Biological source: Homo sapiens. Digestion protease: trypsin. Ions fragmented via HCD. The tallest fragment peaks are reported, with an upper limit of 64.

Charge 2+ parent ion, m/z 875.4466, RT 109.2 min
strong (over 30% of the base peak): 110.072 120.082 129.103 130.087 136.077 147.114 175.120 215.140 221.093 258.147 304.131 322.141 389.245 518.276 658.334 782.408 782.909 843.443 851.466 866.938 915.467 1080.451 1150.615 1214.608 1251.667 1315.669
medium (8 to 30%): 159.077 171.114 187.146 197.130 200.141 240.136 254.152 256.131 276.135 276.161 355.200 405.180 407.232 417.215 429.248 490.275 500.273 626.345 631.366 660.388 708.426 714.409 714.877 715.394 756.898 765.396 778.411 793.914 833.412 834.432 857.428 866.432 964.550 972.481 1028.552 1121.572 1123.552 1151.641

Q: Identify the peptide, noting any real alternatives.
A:
* YGTLTGELHM[Oxidation]IELEK [0.99]

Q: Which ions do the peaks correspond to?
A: y1 at 147.11; y3 at 389.25; y4 at 518.28; y5 at 631.37; y6 at 778.41; y7 at 915.47; y8 at 1028.55; y10 at 1214.61; y11 at 1315.67; y11²⁺ at 658.33; y12²⁺ at 714.88; y13²⁺ at 765.40; y14²⁺ at 793.91; b2 at 221.09; b3 at 322.14; b9 at 972.48; y1-H2O at 129.10; y1-NH3 at 130.09; y2-H2O at 258.15; y4-H2O at 500.27; y6-CH4SO at 714.41; y7-CH4SO at 851.47; y8-CH4SO at 964.55; y10-CH4SO at 1150.62; y11-CH4SO at 1251.67; y13-NH3²⁺ at 756.90; b3-H2O at 304.13; b4-H2O at 417.22; p-CH4SO²⁺ at 843.44; p-H2O²⁺ at 866.43; p-NH3²⁺ at 866.94; internal GT at 159.08; internal TL-CO at 187.15; internal TL-H2O at 197.13; internal TL at 215.14; imm(H) at 110.07; imm(Y) at 136.08

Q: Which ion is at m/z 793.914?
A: Ion y14²⁺ is the peak at m/z 793.914: the last 14 residues (GTLTGELHMIELEK), charge 2+.

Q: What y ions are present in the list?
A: y1, y3, y4, y5, y6, y7, y8, y10, y11, y12, y13 and y14.